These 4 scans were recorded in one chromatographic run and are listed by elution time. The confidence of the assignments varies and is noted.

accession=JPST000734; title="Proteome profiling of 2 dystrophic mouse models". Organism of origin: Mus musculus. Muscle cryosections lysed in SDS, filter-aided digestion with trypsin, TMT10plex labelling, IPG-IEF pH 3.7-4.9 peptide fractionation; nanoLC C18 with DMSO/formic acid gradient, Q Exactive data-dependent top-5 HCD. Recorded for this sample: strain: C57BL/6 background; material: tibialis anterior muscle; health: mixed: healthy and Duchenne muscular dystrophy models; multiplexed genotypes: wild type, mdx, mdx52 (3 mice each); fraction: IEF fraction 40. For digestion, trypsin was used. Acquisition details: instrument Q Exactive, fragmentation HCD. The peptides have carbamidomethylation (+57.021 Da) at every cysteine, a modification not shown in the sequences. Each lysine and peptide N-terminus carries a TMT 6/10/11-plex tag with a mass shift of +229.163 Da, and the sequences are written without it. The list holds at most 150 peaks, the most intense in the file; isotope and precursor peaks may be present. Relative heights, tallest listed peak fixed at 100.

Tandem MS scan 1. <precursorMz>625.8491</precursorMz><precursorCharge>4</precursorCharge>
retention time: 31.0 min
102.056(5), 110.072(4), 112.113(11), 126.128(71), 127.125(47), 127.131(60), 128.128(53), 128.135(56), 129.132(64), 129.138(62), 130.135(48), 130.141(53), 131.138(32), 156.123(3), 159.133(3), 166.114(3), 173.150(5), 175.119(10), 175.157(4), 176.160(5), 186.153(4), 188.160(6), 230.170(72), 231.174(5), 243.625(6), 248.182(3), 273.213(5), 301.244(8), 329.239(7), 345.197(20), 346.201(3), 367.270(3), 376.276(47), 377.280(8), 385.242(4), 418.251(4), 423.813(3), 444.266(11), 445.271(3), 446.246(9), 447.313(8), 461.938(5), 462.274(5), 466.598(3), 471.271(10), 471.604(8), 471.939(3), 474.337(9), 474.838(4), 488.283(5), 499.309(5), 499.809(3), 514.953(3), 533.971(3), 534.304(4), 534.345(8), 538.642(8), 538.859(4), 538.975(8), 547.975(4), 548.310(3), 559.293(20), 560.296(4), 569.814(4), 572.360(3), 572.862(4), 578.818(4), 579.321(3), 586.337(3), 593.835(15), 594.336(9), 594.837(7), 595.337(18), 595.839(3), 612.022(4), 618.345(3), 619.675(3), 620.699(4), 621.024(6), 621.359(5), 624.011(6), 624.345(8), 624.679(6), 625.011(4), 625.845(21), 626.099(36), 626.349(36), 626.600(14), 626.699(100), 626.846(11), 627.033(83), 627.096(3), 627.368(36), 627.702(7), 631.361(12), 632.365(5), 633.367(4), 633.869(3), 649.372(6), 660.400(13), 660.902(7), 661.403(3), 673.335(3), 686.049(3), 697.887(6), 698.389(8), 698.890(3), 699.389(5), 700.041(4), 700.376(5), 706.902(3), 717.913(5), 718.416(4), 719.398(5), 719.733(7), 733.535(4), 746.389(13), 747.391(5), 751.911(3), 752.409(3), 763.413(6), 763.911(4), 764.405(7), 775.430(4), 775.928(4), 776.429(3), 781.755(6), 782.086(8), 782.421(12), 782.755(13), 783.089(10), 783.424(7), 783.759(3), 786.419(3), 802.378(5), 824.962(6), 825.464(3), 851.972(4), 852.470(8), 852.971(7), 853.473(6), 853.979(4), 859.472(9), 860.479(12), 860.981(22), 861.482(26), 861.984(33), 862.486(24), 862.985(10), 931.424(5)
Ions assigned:
ion	m/z
y1+ +K	376.276
y2+ +A	447.313
y3+ +S	534.345
y4+ +D	649.372
y5+ +D[-18.0106]	746.389
y6+ +L	859.472
y15+++	719.398
b1+ +D	345.197
b2+ +T	446.246
b5++ +PPK	499.309
b6+++ +R	385.242
b8+++ +EE	471.271
b9+++ +M	514.953
b10+++ +V	547.975
y4-H2O+	631.361
b8-NH3++	697.887
b9-NH3++	763.413
a2+	418.251
parent++++	625.845
E immonium	102.056
intact tag	230.170
reporter	126.128
reporter	127.125
reporter	127.131
reporter	128.128
reporter	128.135
reporter	129.132
reporter	129.138
reporter	130.135
reporter	130.141
reporter	131.138
intact tag M+1	231.174
b1+ M+1	346.201
y1+ M+1	377.280
b8+++ M+1	471.604
b8+++ M+2	471.939
b5++ M+1	499.809
b10+++ M+1	548.310
parent++++ M+1	626.099
parent++++ M+2	626.349
parent++++ M+3	626.600
y4-H2O+ M+1	632.365
b8-NH3++ M+1	698.389
b8-NH3++ M+2	698.890
b8-NH3++ M+3	699.389
y15+++ M+1	719.733
y5+ M+1	747.391
b9-NH3++ M+1	763.911
ID: DTPPKREEMVLD[-18.0106]DSAK
ID confidence: 55%
Not ruled out: DTPPKREEMVLDD[-18.0106]SAK (confidence 35%)
These differ only in where the modification sits.
Protein: Sarcoplasmic/endoplasmic reticulum calcium ATPase 1 (Atp2a1, Q8R429)

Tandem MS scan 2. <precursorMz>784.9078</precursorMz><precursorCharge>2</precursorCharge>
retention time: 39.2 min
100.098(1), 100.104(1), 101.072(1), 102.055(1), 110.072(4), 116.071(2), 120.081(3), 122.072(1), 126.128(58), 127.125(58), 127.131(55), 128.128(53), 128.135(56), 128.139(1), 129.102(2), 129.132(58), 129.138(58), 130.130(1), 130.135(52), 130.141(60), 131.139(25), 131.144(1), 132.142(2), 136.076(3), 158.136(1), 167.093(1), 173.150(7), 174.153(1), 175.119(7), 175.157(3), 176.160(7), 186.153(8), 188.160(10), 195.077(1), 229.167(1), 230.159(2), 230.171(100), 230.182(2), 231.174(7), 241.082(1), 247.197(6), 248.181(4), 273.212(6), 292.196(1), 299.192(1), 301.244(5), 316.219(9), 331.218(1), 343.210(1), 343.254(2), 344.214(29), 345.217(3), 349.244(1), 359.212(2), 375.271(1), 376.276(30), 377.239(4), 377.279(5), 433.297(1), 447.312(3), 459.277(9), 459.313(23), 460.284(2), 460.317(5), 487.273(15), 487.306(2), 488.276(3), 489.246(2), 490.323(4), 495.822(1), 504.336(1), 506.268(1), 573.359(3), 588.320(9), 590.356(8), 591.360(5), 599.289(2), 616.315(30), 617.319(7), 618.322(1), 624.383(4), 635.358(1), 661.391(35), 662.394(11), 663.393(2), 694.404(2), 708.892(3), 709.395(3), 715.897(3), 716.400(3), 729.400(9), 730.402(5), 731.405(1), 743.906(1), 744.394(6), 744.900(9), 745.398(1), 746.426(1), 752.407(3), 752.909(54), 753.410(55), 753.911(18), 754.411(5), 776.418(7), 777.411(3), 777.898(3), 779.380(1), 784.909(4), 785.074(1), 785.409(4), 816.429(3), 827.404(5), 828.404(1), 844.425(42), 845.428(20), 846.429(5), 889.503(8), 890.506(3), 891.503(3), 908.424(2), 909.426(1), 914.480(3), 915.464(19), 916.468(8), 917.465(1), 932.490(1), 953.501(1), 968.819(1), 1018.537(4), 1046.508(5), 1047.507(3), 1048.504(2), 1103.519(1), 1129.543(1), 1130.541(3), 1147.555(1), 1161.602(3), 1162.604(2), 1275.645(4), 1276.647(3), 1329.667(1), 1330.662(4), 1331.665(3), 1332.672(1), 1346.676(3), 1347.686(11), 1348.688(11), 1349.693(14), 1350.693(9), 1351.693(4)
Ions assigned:
ion	m/z
y1+ +K	376.276
y6+	953.501
b1+ +N	344.214
b2+ +E[+14.0157]	487.273
b3+ +E	616.315
b4+ +L	729.400
b5+ +D	844.425
b6+ +A	915.464
b7+ +M	1046.508
y2-CH4SO+	459.313
y3-CH4SO+	590.356
y4-CH4SO+	661.391
y5-CH4SO+	776.418
y6-CH4SO+	889.503
y8-CH4SO+	1161.602
b3-NH3+	599.289
b5-NH3+	827.404
b8-CH4SO+	1129.543
a1+	316.219
a2+	459.277
a3+	588.320
a5+	816.429
parent-CH4SO++	752.909
parent++	784.909
E immonium	102.055
intact tag	230.171
reporter	126.128
reporter	127.125
reporter	127.131
reporter	128.128
reporter	128.135
reporter	128.139
reporter	129.132
reporter	129.138
reporter	130.130
reporter	130.135
reporter	130.141
reporter	131.139
reporter	131.144
reporter M+1	132.142
intact tag M+1	231.174
b1+ M+1	345.217
y1+ M+1	377.279
a2+ M+1	460.284
y2-CH4SO+ M+1	460.317
b2+ M+1	488.276
y3-CH4SO+ M+1	591.360
b3+ M+1	617.319
b3+ M+2	618.322
y4-CH4SO+ M+1	662.394
y4-CH4SO+ M+2	663.393
b4+ M+1	730.402
b4+ M+2	731.405
parent-CH4SO++ M+1	753.410
parent-CH4SO++ M+2	753.911
parent-CH4SO++ M+3	754.411
parent++ M+1	785.409
b5-NH3+ M+1	828.404
b5+ M+1	845.428
b5+ M+2	846.429
y6-CH4SO+ M+1	890.506
y6-CH4SO+ M+2	891.503
b6+ M+1	916.468
b6+ M+2	917.465
b7+ M+1	1047.507
b7+ M+2	1048.504
y8-CH4SO+ M+1	1162.604
ID: NE[+14.0157]ELDAMM[+15.9949]K
ID confidence: 85%
Not ruled out: NE[+14.0157]ELDAM[+15.9949]MK (confidence 5%)
These differ only in where the modification sits.
Monoisotopic mass: 1567.7992 Da
Explained intensity: 82%

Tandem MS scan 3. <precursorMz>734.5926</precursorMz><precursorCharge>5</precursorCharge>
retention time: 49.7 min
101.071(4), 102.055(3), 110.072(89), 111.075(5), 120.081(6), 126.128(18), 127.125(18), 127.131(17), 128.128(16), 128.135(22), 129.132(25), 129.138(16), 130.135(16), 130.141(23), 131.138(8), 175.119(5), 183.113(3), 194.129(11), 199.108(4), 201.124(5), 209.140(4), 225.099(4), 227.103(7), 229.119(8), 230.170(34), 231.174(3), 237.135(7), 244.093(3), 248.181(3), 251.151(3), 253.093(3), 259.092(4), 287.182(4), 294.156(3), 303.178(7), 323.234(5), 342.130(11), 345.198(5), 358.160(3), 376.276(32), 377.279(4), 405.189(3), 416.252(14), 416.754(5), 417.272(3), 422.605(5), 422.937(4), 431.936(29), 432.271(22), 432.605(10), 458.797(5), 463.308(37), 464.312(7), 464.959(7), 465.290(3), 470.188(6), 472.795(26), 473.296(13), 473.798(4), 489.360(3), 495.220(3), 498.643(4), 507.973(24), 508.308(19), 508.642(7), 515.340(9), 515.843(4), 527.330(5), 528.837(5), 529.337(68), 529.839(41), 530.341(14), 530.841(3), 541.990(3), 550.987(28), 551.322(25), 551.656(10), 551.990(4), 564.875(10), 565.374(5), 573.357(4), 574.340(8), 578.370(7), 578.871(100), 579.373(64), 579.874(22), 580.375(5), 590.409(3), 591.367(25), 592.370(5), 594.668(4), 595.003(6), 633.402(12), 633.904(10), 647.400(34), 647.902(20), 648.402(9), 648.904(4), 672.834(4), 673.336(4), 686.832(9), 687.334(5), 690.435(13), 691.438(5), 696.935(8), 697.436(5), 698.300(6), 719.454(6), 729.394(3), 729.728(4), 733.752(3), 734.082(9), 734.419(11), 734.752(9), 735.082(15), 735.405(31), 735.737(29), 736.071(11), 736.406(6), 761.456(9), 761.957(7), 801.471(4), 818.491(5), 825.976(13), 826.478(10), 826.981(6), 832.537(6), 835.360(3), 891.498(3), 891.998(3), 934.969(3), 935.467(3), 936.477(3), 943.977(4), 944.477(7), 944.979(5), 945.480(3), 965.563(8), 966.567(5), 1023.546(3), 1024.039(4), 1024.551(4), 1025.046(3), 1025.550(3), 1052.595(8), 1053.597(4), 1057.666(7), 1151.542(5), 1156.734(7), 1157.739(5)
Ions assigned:
ion	m/z
y1+ +K	376.276
y2+ +S	463.308
y3+ +Q	591.367
y4+ +V	690.435
y5+ +Q	818.491
y6+ +F	965.563
y7+ +S	1052.595
y14++	943.977
b1+ +D	345.198
b3++ +KE	416.252
b4++ +L	472.795
b5+ +L	1057.666
b5++	529.337
b6+ +V	1156.734
b6++	578.871
b7++ +H	647.400
b7+++	431.936
b8++ +V	696.935
b8+++	464.959
b9++ +E	761.456
b9+++	507.973
b10++ +E	825.976
b10+++	550.987
b11++ +M	891.498
b11+++	594.668
y3-H2O+	573.357
y3-NH3+	574.340
y3-H2O++	287.182
y5-NH3+	801.471
y14-H2O++	934.969
int PE-CO	199.108
int VE-CO	201.124
int VH-CO	209.140
int HS	225.099
int PE	227.103
int VE	229.119
int VH	237.135
int DQ	244.093
int DH	253.093
int EE	259.092
int PED	342.130
int VEE	358.160
int PEDQ	470.188
int HVEE	495.220
int PEDQLD	698.300
Q immonium	101.071
E immonium	102.055
H immonium	110.072
F immonium	120.081
intact tag	230.170
reporter	126.128
reporter	127.125
reporter	127.131
reporter	128.128
reporter	128.135
reporter	129.132
reporter	129.138
reporter	130.135
reporter	130.141
reporter	131.138
H immonium M+1	111.075
intact tag M+1	231.174
y1+ M+1	377.279
b3++ M+1	416.754
b7+++ M+1	432.271
b7+++ M+2	432.605
y2+ M+1	464.312
b8+++ M+1	465.290
b4++ M+1	473.296
b4++ M+2	473.798
b9+++ M+1	508.308
b9+++ M+2	508.642
b5++ M+1	529.839
b5++ M+2	530.341
b5++ M+3	530.841
b10+++ M+1	551.322
b10+++ M+2	551.656
b10+++ M+3	551.990
b6++ M+1	579.373
b6++ M+2	579.874
b6++ M+3	580.375
y3+ M+1	592.370
b11+++ M+1	595.003
b7++ M+1	647.902
b7++ M+2	648.402
b7++ M+3	648.904
y4+ M+1	691.438
b8++ M+1	697.436
b9++ M+1	761.957
b10++ M+1	826.478
b10++ M+2	826.981
b11++ M+1	891.998
y14-H2O++ M+1	935.467
y14++ M+1	944.477
y14++ M+2	944.979
y14++ M+3	945.480
y6+ M+1	966.567
y7+ M+1	1053.597
b6+ M+1	1157.739
ID: DKELLVHVEEMPEDQLDHSFQVQSK with an M+1 precursor
ID confidence: 99%
Not ruled out: n/a
Monoisotopic mass: 3666.9172 Da
Explained intensity: 80%
Protein: Guanylate-binding protein 7 (Gbp7, Q91Z40)

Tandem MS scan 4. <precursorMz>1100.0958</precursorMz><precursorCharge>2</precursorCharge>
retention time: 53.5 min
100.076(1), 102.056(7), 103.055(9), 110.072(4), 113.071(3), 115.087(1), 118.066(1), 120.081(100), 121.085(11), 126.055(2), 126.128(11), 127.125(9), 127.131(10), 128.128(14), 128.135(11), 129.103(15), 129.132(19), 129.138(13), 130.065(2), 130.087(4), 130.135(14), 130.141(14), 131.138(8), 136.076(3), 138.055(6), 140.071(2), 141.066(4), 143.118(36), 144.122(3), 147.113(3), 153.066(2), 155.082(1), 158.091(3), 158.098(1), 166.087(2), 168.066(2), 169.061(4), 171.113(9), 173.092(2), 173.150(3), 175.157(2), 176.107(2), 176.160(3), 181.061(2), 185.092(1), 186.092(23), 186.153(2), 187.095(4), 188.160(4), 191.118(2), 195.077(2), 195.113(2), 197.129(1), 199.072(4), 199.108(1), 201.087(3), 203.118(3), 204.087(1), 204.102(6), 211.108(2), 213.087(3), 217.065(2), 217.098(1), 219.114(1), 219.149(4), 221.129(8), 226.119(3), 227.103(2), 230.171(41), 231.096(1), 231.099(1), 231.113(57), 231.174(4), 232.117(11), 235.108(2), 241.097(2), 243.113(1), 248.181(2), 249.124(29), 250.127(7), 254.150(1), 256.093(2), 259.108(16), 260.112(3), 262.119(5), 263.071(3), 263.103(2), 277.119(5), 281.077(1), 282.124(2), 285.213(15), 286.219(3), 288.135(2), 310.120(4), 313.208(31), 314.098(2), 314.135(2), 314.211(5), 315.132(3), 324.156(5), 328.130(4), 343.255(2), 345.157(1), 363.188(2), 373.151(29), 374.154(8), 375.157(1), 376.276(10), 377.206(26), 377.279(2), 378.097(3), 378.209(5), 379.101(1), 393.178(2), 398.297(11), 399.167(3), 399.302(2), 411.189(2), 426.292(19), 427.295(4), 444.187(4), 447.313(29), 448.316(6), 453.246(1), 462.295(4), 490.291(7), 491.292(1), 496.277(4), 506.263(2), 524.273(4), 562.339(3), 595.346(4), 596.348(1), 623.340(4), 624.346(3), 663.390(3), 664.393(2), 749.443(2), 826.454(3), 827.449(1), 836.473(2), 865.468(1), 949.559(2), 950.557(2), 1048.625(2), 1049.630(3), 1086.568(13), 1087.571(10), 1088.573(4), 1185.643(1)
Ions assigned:
ion	m/z
y1+ +K	376.276
y2+ +A	447.313
y3+ +D	562.339
y4+ +T	663.390
y5+ +Y	826.454
y7+ +PY	1086.568
y8+ +V	1185.643
b1+ +M[+15.9949]	377.206
b2+ +L	490.291
b2-CH4SO+	426.292
b5-CH4SO+	749.443
b6-CH4SO+	836.473
b7-CH4SO+	949.559
b8-CH4SO+	1048.625
a2+	462.295
E immonium	102.056
Y immonium	136.076
intact tag	230.171
reporter	126.128
reporter	127.125
reporter	127.131
reporter	128.128
reporter	128.135
reporter	129.132
reporter	129.138
reporter	130.135
reporter	130.141
reporter	131.138
y1+ M+1	377.279
b1+ M+1	378.209
b2-CH4SO+ M+1	427.295
y2+ M+1	448.316
b2+ M+1	491.292
y4+ M+1	664.393
b7-CH4SO+ M+1	950.557
b8-CH4SO+ M+1	1049.630
y7+ M+1	1087.571
y7+ M+2	1088.573
ID: M[+15.9949]LPPESLVPYYTDAK with an M+1 precursor
ID confidence: 70%
Not ruled out: another sequence or form (confidence 30%)